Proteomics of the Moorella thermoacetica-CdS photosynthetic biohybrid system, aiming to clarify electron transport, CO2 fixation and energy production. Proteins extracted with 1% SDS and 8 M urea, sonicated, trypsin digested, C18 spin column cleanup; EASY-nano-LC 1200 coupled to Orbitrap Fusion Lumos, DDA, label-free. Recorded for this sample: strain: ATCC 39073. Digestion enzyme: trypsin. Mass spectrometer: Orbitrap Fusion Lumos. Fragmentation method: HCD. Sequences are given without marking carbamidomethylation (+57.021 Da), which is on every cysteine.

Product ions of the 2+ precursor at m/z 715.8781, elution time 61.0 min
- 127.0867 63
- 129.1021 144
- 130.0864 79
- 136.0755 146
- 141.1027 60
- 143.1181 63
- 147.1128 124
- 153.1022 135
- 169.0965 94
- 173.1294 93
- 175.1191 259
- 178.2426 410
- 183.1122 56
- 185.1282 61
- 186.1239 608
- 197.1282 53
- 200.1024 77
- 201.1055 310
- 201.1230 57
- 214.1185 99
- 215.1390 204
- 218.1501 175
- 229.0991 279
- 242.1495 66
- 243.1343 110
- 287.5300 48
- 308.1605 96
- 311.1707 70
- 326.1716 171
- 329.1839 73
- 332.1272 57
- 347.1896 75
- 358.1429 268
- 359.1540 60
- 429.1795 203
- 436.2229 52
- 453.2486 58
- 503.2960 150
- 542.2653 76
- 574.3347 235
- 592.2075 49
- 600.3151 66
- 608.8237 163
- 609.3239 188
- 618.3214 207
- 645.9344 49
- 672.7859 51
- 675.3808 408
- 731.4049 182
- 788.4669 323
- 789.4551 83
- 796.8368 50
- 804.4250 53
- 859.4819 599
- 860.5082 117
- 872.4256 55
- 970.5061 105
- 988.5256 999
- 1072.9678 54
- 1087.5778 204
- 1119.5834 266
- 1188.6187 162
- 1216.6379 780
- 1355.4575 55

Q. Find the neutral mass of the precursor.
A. First m/z − 1.00728, then × 2: 1429.742 Da.

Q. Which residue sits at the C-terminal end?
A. It is arginine (R).

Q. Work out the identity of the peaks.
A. y1 (175.1191); a2 (215.1390); b2 (243.1343); b3-18 (326.1716); y4 (503.2960); y5-18 (600.3151); y5 (618.3214); y6 (731.4049); y9 (1087.5778); y10 (1188.6187)

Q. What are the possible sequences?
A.
1) ELTVEQIDTINR	near certain, 99%
Probable second peptide in the scan: NVPMEALTGQTIR, 2+, precursor 715.38. Ions: b2 (214.1185); b3 (311.1707); y5 (574.3347); y6 (675.3808); y7 (788.4669); y10 (1119.5834); y11 (1216.6379)